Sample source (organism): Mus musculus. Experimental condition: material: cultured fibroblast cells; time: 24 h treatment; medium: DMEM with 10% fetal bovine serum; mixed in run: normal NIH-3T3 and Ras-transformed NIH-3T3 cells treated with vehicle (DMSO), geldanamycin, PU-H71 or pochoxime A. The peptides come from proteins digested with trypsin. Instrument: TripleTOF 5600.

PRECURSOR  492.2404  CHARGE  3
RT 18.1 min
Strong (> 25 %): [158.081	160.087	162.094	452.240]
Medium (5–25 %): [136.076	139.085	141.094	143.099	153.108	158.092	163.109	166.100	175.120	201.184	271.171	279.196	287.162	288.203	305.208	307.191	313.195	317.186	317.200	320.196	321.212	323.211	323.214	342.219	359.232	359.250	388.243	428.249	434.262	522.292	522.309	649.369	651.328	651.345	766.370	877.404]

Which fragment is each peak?
b1 (452.240) | y6 (766.370) | y1 (175.120) | imm Y (136.076) | y5 (651.345) | y4 (522.309) | y7-NH3 (877.404) | y1-NH3 (158.092) | y2 (288.203) | y3-NH3 (342.219) | y2-NH3 (271.171)

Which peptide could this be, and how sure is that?
(+304.21)-M(+15.99)EQDEYALR - 99%

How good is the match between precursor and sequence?
Error in ppm: -5.6 (calculated m/z 492.2432).

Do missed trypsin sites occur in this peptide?
Missed sites: 0.